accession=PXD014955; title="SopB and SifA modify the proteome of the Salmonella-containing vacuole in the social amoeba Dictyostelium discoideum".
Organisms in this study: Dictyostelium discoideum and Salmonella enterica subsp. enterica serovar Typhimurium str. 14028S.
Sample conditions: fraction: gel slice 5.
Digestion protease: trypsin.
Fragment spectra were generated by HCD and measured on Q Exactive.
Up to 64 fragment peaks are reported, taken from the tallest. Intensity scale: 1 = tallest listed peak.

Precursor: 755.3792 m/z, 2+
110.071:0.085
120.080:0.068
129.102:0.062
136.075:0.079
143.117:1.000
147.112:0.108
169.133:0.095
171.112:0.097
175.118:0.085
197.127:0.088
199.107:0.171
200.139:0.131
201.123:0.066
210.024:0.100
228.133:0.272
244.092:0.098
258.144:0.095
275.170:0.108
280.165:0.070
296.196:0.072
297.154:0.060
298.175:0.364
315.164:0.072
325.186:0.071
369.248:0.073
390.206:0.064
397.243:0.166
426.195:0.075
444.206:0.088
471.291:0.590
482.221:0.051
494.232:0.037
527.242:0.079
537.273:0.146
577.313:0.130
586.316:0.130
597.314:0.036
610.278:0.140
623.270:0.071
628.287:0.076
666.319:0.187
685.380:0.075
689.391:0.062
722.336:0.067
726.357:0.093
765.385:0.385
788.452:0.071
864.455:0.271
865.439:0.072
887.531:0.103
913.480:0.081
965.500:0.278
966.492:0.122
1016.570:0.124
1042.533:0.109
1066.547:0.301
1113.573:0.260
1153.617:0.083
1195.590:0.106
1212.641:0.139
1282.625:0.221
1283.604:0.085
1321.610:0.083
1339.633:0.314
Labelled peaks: immonium F (120.08) | a1 (143.12) | b1 (171.11) | y1 (175.12) | a2 (200.14) | TV internal (201.12) | b2 (228.13) | b3-H2O (297.15) | b3 (315.16) | y3 (390.21) | b4-H2O (426.20) | b4 (444.21) | b5-H2O (527.24) | y4 (537.27) | b6-H2O (628.29) | y5 (666.32) | y6 (765.39) | y7 (864.46) | y8 (965.50) | y9 (1066.55) | y10 (1195.59) | y11 (1282.63) | y12 (1339.63)
Rank 1: [+57.0215]-LGSETTVVEFTNR 85%; else something unlisted 15%
Mods: carbamidomethylation on the N-terminus
Matched intensity: 48%
Protein's organism: Dictyostelium discoideum